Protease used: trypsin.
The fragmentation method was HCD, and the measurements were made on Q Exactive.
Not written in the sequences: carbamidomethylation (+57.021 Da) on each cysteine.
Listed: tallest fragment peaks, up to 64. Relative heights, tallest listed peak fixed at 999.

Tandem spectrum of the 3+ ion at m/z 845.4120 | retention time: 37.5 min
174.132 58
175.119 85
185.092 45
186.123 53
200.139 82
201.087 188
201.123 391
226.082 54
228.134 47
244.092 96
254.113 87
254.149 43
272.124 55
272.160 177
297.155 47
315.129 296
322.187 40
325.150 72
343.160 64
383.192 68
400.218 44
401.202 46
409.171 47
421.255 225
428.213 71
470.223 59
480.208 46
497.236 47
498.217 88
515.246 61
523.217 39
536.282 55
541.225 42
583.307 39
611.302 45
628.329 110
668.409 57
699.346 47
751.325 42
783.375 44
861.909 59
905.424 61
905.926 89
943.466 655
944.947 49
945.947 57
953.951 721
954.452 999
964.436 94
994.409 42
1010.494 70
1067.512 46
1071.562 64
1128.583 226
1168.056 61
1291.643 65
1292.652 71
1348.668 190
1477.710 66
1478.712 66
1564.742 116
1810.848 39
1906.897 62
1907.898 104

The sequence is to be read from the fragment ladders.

The 3+ precursor at m/z 845.4120 corresponds to a neutral mass of 2533.214 Da.

y series, C-terminal residue first, counted from water plus a proton (19.018):
y1 175.119: +156.101 = R
y2 322.187: +147.068 = F
y3 421.255: +99.068 = V
y4 536.282: +115.027 = D
y5 699.346: +163.064 = Y
y7 943.466: +244.120 = maybe F + P, or L/I + M; order not shown
y8 1071.562: +128.096 = K
y9 1128.583: +57.021 = G
y10 1291.643: +163.060 = Y
y11 1348.668: +57.025 = G
y12 1477.710: +129.042 = E
y13 1564.742: +87.032 = S
y ion 1906.897: +342.155 = a gap, not read here
Step from the final y ion to the whole peptide (MH+): 627.32 = a gap, not read here

In the b series, reading runs from the N-terminus and begins at a proton (1.007):
b2 201.123: +200.116 = maybe L/I + S, or T + V; order not shown
b3 272.160: +71.037 = A
b4 401.202: +129.042 = E
b5 515.246: +114.044 = N
b6 628.329: +113.083 = L/I

Sequence with mass gaps: <200.116>AENL<342.155>SEGYGK<244.120>YDVFR. Leu and Ile weigh the same, so both are written L.

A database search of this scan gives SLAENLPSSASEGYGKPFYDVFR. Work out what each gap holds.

Gap 200.116 -> SL (200.116)
Gap 342.155 -> PSSA (342.154)
Gap 244.120 -> PF (244.121)
The peptide's calculated mass is 2533.213 Da.

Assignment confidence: 99%
Interpreted peaks: 175.119 y(1); 185.092 int. PS; 186.123 int. GK; 200.139 int. NL-CO; 201.087 int. AE; 201.123 b(2); 226.082 int. EN-H2O; 228.134 int. NL; 244.092 int. EN; 254.113 int. PSS-H2O; 254.149 b(3)-H2O; 272.124 int. PSS; 272.160 b(3); 315.129 int. AEN; 322.187 y(2); 343.160 int. PSSA; 383.192 b(4)-H2O; 401.202 b(4); 421.255 y(3); 428.213 int. LAEN; 497.236 b(5)-H2O; 498.217 b(5)-NH3; 515.246 b(5); 523.217 int. PFYD; 536.282 y(4); 611.302 b(6)-NH3; 628.329 b(6); 699.346 y(5); 861.909 y(15)²⁺; 905.424 y(16)²⁺; 905.926 y(16)²⁺ 13C; 943.466 y(7); 944.947 y(17)-H2O²⁺; 953.951 y(17)²⁺; 954.452 y(17)²⁺ 13C; 1010.494 y(18)²⁺; 1067.512 y(19)²⁺; 1071.562 y(8); 1128.583 y(9); 1291.643 y(10); 1292.652 y(10) 13C; 1348.668 y(11); 1477.710 y(12); 1478.712 y(12) 13C; 1564.742 y(13); 1906.897 y(17); 1907.898 y(17) 13C